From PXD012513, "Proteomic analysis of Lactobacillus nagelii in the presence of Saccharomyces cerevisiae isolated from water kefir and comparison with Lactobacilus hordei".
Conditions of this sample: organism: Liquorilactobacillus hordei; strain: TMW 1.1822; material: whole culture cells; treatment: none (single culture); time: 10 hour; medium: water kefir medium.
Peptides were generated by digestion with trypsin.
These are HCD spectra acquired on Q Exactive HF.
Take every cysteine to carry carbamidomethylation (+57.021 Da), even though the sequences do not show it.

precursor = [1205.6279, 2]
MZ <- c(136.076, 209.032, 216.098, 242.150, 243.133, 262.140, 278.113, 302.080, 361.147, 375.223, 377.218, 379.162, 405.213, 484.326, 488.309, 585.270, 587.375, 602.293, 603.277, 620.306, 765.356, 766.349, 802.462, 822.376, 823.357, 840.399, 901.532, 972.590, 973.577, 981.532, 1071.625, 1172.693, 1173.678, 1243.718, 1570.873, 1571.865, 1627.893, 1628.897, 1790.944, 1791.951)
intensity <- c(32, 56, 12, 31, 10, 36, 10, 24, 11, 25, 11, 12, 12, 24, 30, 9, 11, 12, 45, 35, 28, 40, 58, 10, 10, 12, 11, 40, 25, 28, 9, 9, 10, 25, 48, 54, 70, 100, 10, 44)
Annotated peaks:
y2: 262.140
y3: 375.223
y4: 488.309
y5: 587.375
y7: 802.462
y8: 901.532
y9: 972.590
y10: 1071.625
y11: 1172.693
y12: 1243.718
y15: 1570.873
y16: 1627.893
y17: 1790.944
b3: 242.150
b4: 405.213
b6: 620.306
b8: 840.399
b6-H2O: 602.293
b6-NH3: 603.277
b7-H2O: 765.356
b7-NH3: 766.349
b8-H2O: 822.376
b8-NH3: 823.357
a4: 377.218
int NT: 216.098
int YN: 278.113
int YNT: 379.162
immonium Y: 136.076
y15 iso1: 1571.865
y16 iso1: 1628.897
Peptide: AGIYNTYGPTEATVAVSQVLIDK (almost certain)
Chemical formula: C108H172N26O36 | Mass error: -0.6 ppm | Cleavages seen: 15 of 22 | Protein: D-alanine--D-alanyl carrier protein ligase (dltA, A0A3S6QSW9) | Location: 306-328 | Precursor neutral mass: 2409.241 Da | Order taken from the database: A1-I3, N5-T6, P9-E11, S17-Q18, D22-K23